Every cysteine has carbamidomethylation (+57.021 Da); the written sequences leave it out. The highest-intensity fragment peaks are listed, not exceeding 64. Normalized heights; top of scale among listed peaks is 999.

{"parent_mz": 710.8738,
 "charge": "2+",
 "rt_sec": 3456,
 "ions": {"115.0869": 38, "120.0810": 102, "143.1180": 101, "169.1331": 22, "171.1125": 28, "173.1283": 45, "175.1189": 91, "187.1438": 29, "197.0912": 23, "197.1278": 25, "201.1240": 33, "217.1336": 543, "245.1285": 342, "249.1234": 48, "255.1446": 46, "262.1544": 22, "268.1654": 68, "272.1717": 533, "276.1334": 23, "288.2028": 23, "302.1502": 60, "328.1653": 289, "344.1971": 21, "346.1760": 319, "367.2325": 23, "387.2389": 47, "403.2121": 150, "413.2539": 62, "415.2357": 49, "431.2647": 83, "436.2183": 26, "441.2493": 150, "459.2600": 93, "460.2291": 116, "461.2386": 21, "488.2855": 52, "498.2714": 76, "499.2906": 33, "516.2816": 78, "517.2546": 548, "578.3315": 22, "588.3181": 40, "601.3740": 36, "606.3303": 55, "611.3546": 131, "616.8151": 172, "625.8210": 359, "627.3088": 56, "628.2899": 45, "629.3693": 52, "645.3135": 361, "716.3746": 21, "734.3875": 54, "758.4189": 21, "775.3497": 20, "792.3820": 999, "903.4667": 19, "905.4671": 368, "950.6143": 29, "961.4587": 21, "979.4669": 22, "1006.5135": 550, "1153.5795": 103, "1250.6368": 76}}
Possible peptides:
* GLPFTIFQGGMPR, probability 0.99
Chemical formula: C66H101N17O16S
Calculated mass: 1419.7333 Da
Precursor error: -0.2 ppm
Matched intensity: 88%
Protein match: LLGL scribble cell polarity complex component 2 (LLGL2, Q6P1M3)
Organism: Homo sapiens
Interpreted peaks: y1 at 175.1189; y2 at 272.1717; y3 at 403.2121; y4 at 460.2291; y5 at 517.2546; y6 at 645.3135; y7 at 792.3820; y8 at 905.4671; y9 at 1006.5135; y10 at 1153.5795; y11 at 1250.6368; y11^2 at 625.8210; b2 at 171.1125; b3 at 268.1654; b4 at 415.2357; b5 at 516.2816; b6 at 629.3693; y2-17 at 255.1446; y6-17 at 628.2899; y7-17 at 775.3497; y11-18^2 at 616.8151; b5-18 at 498.2714; b6-18 at 611.3546; b7-18 at 758.4189; a2 at 143.1180; a4 at 387.2389; a5 at 488.2855; a6 at 601.3740; internal-PF-28 at 217.1336; internal-PF at 245.1285; internal-FT at 249.1234; internal-FQ at 276.1334; internal-PFT-18 at 328.1653; internal-PFT at 346.1760; internal-LPFT at 459.2600; internal-PFTIF at 606.3303; internal-PFTIFQ at 734.3875; imm(F) at 120.0810

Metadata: The material is from Homo sapiens. Dissociation method: HCD.